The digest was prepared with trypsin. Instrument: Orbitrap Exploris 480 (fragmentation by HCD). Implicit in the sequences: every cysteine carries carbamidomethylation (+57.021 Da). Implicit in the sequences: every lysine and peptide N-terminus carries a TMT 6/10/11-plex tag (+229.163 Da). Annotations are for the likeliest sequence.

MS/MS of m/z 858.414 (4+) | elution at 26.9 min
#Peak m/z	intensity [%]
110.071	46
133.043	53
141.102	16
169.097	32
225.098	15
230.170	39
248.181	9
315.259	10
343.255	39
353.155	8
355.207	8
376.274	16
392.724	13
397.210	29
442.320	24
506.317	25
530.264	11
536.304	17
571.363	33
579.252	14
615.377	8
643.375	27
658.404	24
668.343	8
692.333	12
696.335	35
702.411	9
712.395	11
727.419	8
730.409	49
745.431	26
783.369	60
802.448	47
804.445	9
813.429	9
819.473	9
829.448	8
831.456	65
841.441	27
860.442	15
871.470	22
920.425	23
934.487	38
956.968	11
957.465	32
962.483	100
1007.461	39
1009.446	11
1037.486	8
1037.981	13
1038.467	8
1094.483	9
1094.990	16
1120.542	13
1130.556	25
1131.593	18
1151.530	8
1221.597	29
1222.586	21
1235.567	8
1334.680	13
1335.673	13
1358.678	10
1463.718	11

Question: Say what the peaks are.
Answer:
y1 376.274
y2 536.304
y3 696.335
y4 783.369
y5 920.425
y6 1007.461
y7 1120.542
y8 1221.597
y9 1334.680
y14 2+ 956.968
y16 2+ 1094.483
b1 343.255
b2 442.320
b3 571.363
b4 658.404
b5 745.431
b6 802.448
b7 962.483
b9 1130.556
b11 1358.678
b5-H2O 727.419
a1 315.259
a7 934.487
PA-CO internal 141.102
PA internal 169.097
SH internal 225.098
SHQ internal 353.155
PALD internal 397.210
PESHQ internal 579.252
PESHQI internal 692.333
H immonium 110.071
C(cam) immonium 133.043
tag ion 230.170
y16 2+ iso1 1094.990
y9 iso1 1335.673

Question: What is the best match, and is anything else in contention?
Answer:
1. LVESSGCPALDCPESHQITLSHSCCK	99%

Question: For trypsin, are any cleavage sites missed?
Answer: None present.